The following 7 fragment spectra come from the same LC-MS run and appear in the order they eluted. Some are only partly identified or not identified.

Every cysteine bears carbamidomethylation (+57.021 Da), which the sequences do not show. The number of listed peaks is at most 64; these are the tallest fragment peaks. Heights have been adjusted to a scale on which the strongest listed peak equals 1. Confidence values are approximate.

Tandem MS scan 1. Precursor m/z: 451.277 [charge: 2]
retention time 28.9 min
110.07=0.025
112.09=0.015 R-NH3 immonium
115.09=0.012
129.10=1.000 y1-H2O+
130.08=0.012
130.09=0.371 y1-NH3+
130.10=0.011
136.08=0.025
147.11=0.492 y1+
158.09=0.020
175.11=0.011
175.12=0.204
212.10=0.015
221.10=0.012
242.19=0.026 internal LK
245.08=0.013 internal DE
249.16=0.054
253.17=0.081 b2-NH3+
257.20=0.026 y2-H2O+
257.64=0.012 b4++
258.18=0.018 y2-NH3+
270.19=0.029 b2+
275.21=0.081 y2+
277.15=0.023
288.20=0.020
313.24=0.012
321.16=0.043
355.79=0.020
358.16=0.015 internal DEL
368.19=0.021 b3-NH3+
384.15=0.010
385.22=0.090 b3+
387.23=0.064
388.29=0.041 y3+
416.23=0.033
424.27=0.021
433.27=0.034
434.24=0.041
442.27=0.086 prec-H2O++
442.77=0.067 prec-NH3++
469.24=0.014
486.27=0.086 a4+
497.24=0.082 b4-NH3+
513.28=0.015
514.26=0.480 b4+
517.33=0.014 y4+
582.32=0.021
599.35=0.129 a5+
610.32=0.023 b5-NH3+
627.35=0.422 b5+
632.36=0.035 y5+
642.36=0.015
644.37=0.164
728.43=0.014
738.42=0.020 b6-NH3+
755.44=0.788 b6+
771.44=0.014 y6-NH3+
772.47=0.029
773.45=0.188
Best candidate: IRDELKK
Confidence: 70%

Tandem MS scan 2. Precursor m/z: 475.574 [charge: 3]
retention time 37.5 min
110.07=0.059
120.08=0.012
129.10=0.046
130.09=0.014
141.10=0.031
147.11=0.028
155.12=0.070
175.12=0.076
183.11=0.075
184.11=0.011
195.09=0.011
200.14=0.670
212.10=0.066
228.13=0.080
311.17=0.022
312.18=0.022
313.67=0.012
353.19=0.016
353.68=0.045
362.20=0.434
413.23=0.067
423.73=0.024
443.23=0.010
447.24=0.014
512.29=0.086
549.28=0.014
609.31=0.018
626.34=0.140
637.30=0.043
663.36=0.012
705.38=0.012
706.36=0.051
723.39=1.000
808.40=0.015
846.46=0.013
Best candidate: unassigned

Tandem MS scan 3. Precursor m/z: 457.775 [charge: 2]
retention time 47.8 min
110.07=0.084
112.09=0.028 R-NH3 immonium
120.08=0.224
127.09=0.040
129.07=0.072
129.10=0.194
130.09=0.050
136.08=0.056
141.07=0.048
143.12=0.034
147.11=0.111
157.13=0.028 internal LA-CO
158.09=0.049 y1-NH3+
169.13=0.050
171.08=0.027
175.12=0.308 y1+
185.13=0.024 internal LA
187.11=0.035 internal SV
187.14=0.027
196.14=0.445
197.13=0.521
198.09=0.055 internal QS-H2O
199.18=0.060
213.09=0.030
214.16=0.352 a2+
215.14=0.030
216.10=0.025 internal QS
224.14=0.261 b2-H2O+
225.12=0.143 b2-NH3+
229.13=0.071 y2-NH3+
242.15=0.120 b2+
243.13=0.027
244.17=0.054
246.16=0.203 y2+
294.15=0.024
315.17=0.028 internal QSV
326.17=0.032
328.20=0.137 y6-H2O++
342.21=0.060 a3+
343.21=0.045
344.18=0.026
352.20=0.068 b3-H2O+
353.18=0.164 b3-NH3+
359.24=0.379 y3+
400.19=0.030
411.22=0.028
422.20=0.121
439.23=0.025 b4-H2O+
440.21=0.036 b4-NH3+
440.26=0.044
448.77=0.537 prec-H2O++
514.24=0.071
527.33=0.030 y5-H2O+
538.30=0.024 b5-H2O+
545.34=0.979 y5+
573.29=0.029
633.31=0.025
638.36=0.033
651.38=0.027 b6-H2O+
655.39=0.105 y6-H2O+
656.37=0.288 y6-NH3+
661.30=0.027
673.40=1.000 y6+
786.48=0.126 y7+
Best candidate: QLQSVLAR
Confidence: 95%

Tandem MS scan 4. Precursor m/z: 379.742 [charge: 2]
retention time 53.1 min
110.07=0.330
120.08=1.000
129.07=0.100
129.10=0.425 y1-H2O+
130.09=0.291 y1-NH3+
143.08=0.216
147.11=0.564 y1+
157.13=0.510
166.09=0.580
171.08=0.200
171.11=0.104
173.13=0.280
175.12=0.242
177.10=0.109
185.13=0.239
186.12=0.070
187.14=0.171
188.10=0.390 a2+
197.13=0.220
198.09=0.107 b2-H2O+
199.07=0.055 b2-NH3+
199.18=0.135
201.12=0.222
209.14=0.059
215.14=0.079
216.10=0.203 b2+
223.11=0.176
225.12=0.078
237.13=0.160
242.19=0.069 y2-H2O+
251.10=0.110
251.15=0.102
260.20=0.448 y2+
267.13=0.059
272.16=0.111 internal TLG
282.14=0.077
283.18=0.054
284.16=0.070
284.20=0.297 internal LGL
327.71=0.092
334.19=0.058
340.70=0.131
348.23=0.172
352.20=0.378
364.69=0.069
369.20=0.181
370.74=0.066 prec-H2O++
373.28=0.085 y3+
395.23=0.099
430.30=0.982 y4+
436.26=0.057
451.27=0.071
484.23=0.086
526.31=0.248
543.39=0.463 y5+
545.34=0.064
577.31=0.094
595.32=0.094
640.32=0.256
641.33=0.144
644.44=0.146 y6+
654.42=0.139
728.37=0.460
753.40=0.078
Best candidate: NTLGLLK
Confidence: 70%
Alternative assignments: NTIGLLK [30%]
I/L variants: identical fragment masses.
Probable co-eluting peptide: ISIALGVDGHR, charge 3, m/z 379.88; its peaks: 175.12 y1+, 201.12 b2+, 369.20 y3+, 484.23 y4+, 640.32 y6+, 654.42 b7+, 753.40 y7+

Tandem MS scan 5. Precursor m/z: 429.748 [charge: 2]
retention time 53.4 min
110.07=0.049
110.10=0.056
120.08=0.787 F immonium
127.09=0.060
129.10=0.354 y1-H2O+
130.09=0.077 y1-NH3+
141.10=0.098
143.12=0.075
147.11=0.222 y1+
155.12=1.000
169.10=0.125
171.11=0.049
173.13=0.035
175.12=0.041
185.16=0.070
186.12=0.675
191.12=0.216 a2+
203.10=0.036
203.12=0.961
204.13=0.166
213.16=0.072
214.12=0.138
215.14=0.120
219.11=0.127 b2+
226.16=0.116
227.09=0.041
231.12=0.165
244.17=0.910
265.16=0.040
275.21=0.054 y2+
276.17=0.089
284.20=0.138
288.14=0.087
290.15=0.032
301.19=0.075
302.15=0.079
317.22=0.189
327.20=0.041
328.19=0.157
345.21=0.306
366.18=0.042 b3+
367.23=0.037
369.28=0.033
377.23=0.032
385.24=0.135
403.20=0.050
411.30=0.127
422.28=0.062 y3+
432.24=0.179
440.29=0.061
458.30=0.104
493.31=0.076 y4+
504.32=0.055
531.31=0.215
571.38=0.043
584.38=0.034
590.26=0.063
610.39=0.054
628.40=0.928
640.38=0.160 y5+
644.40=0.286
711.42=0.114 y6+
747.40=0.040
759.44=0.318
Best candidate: FAFAFKK
Confidence: 95%
Probable co-eluting peptide: NVIVDLGK, charge 2, m/z 429.26; its peaks: 204.13 y2+, 214.12 b2+, 317.22 y3+, 327.20 b3+, 432.24 y4+, 531.31 y5+, 644.40 y6+

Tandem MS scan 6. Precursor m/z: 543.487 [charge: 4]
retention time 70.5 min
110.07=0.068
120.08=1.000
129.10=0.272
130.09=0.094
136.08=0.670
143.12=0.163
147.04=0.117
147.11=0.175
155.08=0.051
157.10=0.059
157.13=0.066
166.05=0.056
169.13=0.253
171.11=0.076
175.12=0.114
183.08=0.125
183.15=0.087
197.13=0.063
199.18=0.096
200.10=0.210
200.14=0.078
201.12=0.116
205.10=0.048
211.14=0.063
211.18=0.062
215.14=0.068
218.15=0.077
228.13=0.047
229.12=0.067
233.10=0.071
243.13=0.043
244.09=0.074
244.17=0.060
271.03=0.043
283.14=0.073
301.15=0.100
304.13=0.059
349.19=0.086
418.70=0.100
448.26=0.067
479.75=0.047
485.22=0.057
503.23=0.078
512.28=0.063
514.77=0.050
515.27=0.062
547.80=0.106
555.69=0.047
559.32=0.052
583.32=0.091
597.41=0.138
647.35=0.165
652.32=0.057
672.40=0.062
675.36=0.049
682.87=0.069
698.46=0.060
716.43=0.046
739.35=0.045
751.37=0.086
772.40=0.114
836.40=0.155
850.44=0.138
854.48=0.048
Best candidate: no peptide assigned

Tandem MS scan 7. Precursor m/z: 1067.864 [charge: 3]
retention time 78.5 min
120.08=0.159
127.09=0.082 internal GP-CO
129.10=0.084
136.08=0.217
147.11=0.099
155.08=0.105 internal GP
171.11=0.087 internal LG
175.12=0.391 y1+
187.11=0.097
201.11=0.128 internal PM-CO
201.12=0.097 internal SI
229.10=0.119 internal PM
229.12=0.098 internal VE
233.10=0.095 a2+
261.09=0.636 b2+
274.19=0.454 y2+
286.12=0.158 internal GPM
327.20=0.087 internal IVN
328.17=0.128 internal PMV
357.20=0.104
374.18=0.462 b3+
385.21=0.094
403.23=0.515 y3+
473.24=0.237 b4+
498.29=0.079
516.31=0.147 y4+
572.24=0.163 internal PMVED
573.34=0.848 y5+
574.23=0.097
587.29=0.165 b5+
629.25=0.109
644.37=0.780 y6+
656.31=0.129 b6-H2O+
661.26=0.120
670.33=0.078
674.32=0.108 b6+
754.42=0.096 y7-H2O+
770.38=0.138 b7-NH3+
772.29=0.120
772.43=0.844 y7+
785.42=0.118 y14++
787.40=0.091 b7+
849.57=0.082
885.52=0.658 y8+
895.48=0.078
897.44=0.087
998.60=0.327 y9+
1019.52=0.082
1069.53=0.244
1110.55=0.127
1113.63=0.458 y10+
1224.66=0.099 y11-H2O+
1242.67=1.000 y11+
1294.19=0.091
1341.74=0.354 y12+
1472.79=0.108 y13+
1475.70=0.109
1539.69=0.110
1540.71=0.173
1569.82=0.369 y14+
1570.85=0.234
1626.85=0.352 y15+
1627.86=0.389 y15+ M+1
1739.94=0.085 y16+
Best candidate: MEIVNSIQSDCANLGPMVEDLLQAGIEVR
Confidence: 99%

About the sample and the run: The sample under study is from Dehalobacter restrictus. The digesting enzyme was trypsin. Instrument: Orbitrap Exploris 480, HCD.